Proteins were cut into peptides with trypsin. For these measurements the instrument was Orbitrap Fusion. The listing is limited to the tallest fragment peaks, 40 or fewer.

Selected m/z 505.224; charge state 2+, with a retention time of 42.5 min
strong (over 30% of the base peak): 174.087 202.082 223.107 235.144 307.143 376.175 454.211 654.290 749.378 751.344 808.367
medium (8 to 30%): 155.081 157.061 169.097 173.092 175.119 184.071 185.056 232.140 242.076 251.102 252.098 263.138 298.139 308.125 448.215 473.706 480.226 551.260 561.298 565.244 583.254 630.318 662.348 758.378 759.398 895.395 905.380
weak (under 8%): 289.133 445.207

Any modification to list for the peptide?
Modified: yes (carbamidomethylation on C8).

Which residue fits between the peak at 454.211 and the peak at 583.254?
That is a gap of 129.043, so it matches glutamate (E) (residue mass 129.043).

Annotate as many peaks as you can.
307.14 (y_2 +C(cam)K); 454.21 (y_3 +F); 583.25 (y_4 +E); 654.29 (y_5 +A); 751.34 (y_6 +P); 376.18 (y_6++); 808.37 (y_7 +G); 895.40 (y_8 +S); 202.08 (b_2 +NS); 289.13 (y_2-H2O); 565.24 (y_4-H2O); 184.07 (b_2-H2O); 185.06 (b_2-NH3); 242.08 (b_3-NH3); 174.09 (a_2); 155.08 (int. GP); 169.10 (int. PA); 298.14 (int. PAE); 445.21 (int. PAEF)

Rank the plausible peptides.
NSGPAEFC(cam)K 0.99